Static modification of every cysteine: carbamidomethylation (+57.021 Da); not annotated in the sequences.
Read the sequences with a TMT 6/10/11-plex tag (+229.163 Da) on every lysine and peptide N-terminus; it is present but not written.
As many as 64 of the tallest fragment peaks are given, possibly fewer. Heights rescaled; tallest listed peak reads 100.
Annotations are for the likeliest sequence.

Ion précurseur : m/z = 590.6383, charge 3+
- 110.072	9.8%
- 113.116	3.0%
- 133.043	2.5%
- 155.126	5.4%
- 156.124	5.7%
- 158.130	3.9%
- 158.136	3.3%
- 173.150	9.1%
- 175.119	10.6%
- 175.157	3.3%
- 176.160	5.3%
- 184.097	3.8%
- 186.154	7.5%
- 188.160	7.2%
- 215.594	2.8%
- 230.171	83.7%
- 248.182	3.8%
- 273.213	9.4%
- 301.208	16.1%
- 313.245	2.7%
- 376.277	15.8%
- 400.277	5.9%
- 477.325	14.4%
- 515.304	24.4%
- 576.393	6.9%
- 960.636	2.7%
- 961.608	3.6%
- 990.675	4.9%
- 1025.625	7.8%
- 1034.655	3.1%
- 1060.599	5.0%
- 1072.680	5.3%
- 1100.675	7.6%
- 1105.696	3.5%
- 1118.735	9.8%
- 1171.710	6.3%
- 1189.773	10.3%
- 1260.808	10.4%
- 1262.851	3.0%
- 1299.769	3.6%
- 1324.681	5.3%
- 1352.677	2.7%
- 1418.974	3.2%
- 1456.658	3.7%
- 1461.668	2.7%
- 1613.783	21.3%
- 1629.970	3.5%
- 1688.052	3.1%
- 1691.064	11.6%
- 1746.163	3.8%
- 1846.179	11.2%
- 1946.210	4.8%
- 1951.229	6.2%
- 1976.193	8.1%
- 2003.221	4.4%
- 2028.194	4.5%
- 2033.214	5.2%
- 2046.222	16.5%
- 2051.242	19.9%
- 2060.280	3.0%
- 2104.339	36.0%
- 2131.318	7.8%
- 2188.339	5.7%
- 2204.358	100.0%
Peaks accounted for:
whole tag: 230.17
b1: 301.21
y1: 175.12
a1: 273.21
b7: 1060.60
Imm-C(cam): 133.04
Potential peptides:
#1 AACGKGGMCPFR | probable
Modified residues: only the fixed ones
Theoretical neutral mass: 1768.8941 Da
Error: -0.6 ppm
Explained intensity: 20%
Backbone bonds with an ion: 3 of 11
Protein match: Cleavage and polyadenylation specificity factor subunit 4 (CPSF4, O95639)
Protein's organism: Homo sapiens
Residues the ladder does not order: A2-G7, M8-F11

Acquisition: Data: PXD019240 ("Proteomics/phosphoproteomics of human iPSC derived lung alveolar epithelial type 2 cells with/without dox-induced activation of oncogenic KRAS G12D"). Species of origin: Homo sapiens. Cleavage enzyme: trypsin. Mass spectrometer used: Q Exactive HF-X. These are deconvoluted peaks, so an ion of higher charge, the precursor included, can appear at its 1+ m/z.